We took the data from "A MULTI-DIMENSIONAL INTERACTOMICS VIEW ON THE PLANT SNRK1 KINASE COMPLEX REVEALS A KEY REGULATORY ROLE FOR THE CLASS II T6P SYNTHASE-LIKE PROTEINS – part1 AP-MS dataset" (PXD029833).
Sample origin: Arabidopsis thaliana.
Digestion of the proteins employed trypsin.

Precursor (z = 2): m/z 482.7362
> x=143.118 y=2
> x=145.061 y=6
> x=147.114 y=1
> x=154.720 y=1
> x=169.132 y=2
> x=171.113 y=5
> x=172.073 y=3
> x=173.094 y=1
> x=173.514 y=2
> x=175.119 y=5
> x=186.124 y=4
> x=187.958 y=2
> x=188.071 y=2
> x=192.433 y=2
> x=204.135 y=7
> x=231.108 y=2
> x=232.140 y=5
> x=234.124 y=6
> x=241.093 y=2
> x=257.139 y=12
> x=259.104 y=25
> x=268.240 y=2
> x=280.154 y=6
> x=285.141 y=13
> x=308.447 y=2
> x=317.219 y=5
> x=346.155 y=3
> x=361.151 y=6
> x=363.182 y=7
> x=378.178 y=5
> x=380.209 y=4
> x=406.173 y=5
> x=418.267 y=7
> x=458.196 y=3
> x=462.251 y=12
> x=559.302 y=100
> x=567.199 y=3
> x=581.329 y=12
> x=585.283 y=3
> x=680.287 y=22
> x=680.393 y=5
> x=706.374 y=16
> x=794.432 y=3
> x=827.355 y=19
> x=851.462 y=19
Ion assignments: 147.11: y(1) +K; 204.14: y(2) +G; 559.30: y(5) +AFH; 280.15: y(5)^2; 706.37: y(6) +F; 259.10: b(3) +SNG; 406.17: b(4) +F; 186.12: y(2)-H2O; 241.09: b(3)-H2O; 231.11: a(3); 378.18: a(4); 172.07: int NG
Suggested sequence: SNGFAFHGK - moderate, 80%
Precursor neutral mass: 963.458 Da